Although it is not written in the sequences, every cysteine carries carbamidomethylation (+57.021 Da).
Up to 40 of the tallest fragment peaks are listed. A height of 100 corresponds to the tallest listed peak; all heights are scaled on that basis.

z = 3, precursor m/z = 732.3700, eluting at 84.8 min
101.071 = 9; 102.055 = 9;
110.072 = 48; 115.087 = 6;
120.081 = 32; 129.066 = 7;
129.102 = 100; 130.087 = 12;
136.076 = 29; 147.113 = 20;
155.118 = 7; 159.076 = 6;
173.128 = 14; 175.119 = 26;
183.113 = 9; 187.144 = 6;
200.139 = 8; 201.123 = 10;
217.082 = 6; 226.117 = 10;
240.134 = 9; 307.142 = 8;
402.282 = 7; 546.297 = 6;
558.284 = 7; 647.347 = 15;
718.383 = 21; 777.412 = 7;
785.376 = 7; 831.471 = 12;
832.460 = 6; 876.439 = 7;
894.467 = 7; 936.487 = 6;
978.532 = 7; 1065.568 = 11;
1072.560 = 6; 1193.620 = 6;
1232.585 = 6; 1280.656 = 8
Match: KATSEIFHSQSFLATGSNLR picked at isotope +1 - probable, 85%; or something else - outside chance, 15%
Molecular formula: C96H152N28O31
Monoisotopic mass: 2193.1178 Da
Bond coverage: 11 of 19
Protein: Septin-10 (SEPTIN10, Q9P0V9)
Neutral mass: 2194.088 Da (M+1 peak)
Fragment annotation: y1 +R = 175.12, y5 = 546.30, y6 +T = 647.35, y7 +A = 718.38, y8 +L = 831.47, y9 +F = 978.53, y10 +S = 1065.57, y11 +Q = 1193.62, y12 +S = 1280.66, b2 +KA = 200.14, b7 = 777.41, b2-NH3 = 183.11, imm Q = 101.07, imm E = 102.06, imm H = 110.07, imm F = 120.08

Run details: The sample was sourced from Homo sapiens. Recorded for this sample: material: fibroblast cells; treatment: interleukin 1-beta; extract: nuclear protein fraction; method: data-dependent LC-MS/MS, Q Exactive, label-free. The protease here was trypsin. Tandem mass spectra were obtained by HCD.